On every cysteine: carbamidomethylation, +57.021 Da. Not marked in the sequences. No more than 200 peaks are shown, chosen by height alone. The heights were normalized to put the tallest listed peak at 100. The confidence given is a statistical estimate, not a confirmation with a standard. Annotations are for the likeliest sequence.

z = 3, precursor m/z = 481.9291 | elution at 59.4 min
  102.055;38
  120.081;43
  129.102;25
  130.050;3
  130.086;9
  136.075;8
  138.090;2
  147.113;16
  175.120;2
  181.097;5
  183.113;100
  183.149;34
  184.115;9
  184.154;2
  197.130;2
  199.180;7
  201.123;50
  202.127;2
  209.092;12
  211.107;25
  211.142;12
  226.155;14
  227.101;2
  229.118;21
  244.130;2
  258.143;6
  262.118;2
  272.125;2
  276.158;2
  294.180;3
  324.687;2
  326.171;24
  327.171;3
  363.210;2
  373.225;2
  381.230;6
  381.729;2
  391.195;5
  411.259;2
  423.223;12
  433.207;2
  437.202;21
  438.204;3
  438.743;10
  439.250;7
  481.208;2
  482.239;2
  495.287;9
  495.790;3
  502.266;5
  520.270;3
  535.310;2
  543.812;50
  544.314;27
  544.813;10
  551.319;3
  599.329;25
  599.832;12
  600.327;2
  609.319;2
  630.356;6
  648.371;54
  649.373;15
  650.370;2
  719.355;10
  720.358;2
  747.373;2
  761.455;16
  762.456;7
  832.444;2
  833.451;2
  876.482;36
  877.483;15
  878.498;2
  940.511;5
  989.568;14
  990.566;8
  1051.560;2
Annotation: 147.113 (y1 +K), 276.158 (y2 +E), 423.223 (y3 +F), 551.319 (y4 +K), 648.371 (y5 +P), 324.687 (y5^2), 761.455 (y6 +L), 381.230 (y6^2), 876.482 (y7 +D), 438.743 (y7^2), 989.568 (y8 +L), 495.287 (y8^2), 543.812 (y9^2 +P), 229.118 (b2 +EV), 129.102 (y1-H2O), 130.086 (y1-NH3), 258.143 (y2-H2O), 630.356 (y5-H2O), 599.329 (y10-H2O^2), 211.107 (b2-H2O), 437.202 (b4-H2O), 102.055 (a1), 201.123 (a2), 183.149 (internal PL-CO), 209.092 (internal EP-H2O), 211.142 (internal PL), 226.155 (internal PK), 227.101 (internal EP), 326.171 (internal VEP), 373.225 (internal PKF), 502.266 (internal PKFE), 120.081 (imm. F), 184.154 (internal PL-CO 13C), 202.127 (a2 13C), 327.171 (internal VEP 13C), 381.729 (y6^2 13C), 438.204 (b4-H2O 13C), 495.790 (y8^2 13C), 544.314 (y9^2 13C), 544.813 (y9^2 13C2), 599.832 (y10-H2O^2 13C), 649.373 (y5 13C), 762.456 (y6 13C), 877.483 (y7 13C), 990.566 (y8 13C)
Peptide matches: {"EVEPLDLPKFEK": "99%"}
Formula: C67H106N14O21 | Precursor mass error: -0.2 ppm | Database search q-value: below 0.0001 | Protein match: Beta-ureidopropionase (100114526, A0A7M7G229) | Residues: 41-52 | Taxon: Nasonia vitripennis

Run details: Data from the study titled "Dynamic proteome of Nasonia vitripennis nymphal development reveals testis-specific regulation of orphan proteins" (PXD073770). Origin (species): Nasonia vitripennis. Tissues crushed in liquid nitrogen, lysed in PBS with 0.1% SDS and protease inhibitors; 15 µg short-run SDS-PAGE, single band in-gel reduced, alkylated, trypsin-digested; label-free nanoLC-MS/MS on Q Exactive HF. The digestion used trypsin. The measurements were made on Q Exactive HF.